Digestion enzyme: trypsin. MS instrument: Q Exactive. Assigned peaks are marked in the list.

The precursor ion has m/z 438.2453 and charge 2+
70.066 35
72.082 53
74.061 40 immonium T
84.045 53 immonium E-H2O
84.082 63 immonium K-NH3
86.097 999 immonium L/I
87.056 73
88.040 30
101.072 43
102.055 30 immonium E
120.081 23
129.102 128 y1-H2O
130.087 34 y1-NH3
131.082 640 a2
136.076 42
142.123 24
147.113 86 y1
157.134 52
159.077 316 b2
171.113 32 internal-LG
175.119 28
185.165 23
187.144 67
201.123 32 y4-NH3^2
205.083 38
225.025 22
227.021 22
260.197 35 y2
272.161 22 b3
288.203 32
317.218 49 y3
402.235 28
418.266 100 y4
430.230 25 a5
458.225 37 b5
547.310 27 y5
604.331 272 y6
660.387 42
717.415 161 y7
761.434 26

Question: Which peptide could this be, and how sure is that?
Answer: SALGETGLK, probability 0.99

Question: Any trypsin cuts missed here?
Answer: No, none.

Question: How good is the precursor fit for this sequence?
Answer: m/z calculated: 438.2453. Resulting error: +0.1 ppm.